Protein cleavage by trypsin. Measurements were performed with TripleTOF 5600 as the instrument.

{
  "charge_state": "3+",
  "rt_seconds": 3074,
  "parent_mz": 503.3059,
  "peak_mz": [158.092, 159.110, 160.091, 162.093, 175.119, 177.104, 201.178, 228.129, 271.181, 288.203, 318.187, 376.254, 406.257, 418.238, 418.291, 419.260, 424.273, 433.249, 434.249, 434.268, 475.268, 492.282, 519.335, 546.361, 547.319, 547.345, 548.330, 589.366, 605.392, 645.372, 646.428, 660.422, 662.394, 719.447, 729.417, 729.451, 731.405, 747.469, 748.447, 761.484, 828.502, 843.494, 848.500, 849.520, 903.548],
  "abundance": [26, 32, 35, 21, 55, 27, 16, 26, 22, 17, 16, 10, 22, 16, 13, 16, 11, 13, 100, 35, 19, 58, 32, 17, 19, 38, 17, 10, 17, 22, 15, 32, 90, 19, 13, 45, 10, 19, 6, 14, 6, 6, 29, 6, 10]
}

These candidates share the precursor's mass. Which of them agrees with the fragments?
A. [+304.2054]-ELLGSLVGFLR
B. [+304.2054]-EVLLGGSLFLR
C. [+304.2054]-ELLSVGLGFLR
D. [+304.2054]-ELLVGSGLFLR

C fits best.

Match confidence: confident
Annotation: [(434.249, "b1"), (662.394, "y6"), (175.119, "y1"), (729.451, "b4-18"), (547.345, "b2"), (519.335, "a2"), (660.422, "b3"), (848.500, "y8"), (158.092, "y1-17"), (406.257, "a1"), (271.181, "y2-17"), (645.372, "y6-17"), (475.268, "y4-17"), (747.469, "b4"), (288.203, "y2"), (418.238, "y3-17"), (903.548, "b6"), (828.502, "b5-18")]